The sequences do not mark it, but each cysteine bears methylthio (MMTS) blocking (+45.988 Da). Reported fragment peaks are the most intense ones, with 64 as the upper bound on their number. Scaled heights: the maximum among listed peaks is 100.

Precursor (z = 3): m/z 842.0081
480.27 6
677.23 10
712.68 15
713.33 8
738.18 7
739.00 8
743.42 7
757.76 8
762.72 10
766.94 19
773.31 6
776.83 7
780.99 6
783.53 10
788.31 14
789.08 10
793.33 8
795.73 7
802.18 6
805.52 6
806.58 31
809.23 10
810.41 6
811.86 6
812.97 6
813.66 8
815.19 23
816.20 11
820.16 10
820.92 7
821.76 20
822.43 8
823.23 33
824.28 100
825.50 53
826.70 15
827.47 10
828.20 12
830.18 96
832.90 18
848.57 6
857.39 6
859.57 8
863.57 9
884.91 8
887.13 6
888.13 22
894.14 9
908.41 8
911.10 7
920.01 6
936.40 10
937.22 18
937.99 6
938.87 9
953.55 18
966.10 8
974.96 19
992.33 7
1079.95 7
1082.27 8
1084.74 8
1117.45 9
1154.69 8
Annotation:
  480.27 y(4)
  738.18 y(6)
  953.55 y(8)
  1082.27 y(9)
  766.94 y(13)^2+
  888.13 y(15)^2+
  863.57 b(9)
  992.33 b(10)
  894.14 b(17)^2+
  936.40 y(8)-NH3
  884.91 b(17)-H2O^2+
  822.43 y(7)-NH3 or y(14)-H2O^2+
Rank 1: WSGFSGGAIECETAENTEECIAK (fairly confident)
Modified residues: only the fixed ones
Formula: C104H158N26O39S4
Calculated monoisotopic mass: 2523.0062 Da
Precursor error: -1.5 ppm
Matched intensity: 15%
Cleavages seen: 7 of 22
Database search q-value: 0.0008
Source protein: Serotransferrin (TF, Q29443)
Location: 380-402
Organism: Bos taurus
Measured neutral mass: 2523.002 Da
Stretches of unproven order: W1-A8, C11-A14, N16-T17, C20-K23

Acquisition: The study's record names Caenorhabditis elegans and Homo sapiens. Sample conditions: material: whole worms; genotype: HA::PAQR-2 (endogenous tag); extract: anti-HA immunoprecipitate; method: Orbitrap Fusion, CID ion trap. Cleavage enzyme: trypsin. For these spectra the fragmentation method was CID. Low-resolution MS/MS; allow 0.5 m/z on fragment masses.